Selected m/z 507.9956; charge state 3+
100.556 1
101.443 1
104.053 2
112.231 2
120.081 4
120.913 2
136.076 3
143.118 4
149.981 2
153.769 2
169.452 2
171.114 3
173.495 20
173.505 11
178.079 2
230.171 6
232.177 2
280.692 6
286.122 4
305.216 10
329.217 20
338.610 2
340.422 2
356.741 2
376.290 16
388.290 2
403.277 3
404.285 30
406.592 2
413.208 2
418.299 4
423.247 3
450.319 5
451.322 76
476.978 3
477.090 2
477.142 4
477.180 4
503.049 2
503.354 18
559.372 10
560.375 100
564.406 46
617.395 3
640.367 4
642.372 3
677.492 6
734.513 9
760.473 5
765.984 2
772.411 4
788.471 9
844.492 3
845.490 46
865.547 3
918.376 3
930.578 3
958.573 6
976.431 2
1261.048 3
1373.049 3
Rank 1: (tmtpro)-VVGPMGLLK(tmtpro)
Confidence in the match: confident
Monoisotopic mass: 1520.9610 Da
Intensity explained: 70%
Cleavages seen: 8 of 8
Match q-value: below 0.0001
Protein match: Multidrug resistance-associated protein 1 (Abcc1, O35379)
Peak assignments:
| m/z | ion |
|---|---|
| 560.375 | b3 |
| 451.322 | y1 |
| 564.406 | y2 |
| 845.490 | b6 |
| 404.285 | b1 |
| 503.354 | b2 |
| 376.290 | a1 |
| 305.216 | intact tag |
| 788.471 | b5 |
| 734.513 | y4 |
| 958.573 | b7 |
| 677.492 | y3 |
| 760.473 | a5 |
| 286.122 | int GPM |
| 143.118 | int GL-CO |
| 930.578 | a7 |
| 865.547 | y5 |
| 171.114 | int GL |
| 104.053 | imm M |

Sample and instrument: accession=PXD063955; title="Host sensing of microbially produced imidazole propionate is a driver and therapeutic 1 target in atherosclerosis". Sample source (organism): Mus musculus. Digestion was done with trypsin. Instrument: Orbitrap Fusion; fragmentation: HCD.